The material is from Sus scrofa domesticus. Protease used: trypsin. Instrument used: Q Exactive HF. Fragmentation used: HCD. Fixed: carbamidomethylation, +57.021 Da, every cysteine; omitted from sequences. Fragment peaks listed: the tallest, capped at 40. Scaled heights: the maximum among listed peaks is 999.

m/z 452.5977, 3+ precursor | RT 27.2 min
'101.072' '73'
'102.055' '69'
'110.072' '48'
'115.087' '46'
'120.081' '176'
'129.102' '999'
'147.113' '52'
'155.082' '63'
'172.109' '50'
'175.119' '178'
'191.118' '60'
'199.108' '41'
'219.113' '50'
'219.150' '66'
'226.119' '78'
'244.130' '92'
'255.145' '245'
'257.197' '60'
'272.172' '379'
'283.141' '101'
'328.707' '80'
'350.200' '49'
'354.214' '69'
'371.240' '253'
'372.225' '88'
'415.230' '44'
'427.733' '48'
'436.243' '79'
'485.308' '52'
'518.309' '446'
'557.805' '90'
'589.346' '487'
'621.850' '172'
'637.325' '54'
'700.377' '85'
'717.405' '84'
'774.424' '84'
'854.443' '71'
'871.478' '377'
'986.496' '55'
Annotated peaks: 175.12 is y1 +R; 272.17 is y2 +P; 371.24 is y3 +V; 518.31 is y4 +F; 589.35 is y5 +A; 717.41 is y6 +Q; 774.42 is y7 +G; 871.48 is y8 +P; 436.24 is y8^2+; 557.81 is y10^2+ +KD; 621.85 is y11^2+ +K; 485.31 is b4; 255.15 is y2-NH3; 354.21 is y3-NH3; 700.38 is y6-NH3; 427.73 is y8-NH3^2+; 155.08 is internal-PG; 191.12 is internal-AF-CO; 219.11 is internal-AF; 244.13 is internal-KD; 257.20 is internal-KK; 283.14 is internal-PGQ; 372.23 is internal-KKD; 101.07 is immonium Q; 120.08 is immonium F
ID: IKKDPGQAFVPR - secure, 99%
Modified residues: none | Formula: C62H102N18O16 | Mass error: -0.6 ppm | Matched intensity: 68% | Bond coverage: 10 of 11 | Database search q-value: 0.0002 | Precursor neutral mass: 1354.771 Da